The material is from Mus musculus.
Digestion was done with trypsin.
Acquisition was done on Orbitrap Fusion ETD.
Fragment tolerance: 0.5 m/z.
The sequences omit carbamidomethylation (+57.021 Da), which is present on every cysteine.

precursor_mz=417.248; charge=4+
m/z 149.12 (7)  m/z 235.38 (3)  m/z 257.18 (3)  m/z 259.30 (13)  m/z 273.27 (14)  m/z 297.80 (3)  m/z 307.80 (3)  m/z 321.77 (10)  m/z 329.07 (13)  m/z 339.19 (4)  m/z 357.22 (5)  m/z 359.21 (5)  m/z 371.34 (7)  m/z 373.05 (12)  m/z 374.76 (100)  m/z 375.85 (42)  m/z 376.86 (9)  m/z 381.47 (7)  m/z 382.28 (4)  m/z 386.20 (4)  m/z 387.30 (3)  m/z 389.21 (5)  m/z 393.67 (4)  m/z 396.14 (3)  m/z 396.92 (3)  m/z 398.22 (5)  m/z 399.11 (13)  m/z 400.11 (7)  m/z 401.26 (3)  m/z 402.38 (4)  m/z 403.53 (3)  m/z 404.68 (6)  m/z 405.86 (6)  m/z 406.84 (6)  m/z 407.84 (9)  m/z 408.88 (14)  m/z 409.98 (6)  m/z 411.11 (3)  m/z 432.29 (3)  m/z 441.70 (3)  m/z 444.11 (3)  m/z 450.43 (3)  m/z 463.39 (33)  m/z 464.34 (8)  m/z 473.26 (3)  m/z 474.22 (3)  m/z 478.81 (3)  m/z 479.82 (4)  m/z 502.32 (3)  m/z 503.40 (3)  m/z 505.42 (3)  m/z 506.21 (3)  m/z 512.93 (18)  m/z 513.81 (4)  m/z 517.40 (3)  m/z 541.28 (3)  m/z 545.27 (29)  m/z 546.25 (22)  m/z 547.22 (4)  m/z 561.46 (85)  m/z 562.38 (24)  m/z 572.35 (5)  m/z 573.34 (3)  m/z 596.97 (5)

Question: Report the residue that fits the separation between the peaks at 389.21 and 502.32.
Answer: Gap of 113.11 observed, consistent with residue mass 113.08 for leucine or isoleucine (L/I).

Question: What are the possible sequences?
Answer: TKIMAPVYFILGGKK (prob. 0.99)

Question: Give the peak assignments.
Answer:
b5^2 273.27
b6^2 321.77
y10^3 374.76
y4 389.21
y8^2 463.39
b4 474.22
y5 502.32
y9^2 512.93
b5 545.27
y10^2 561.46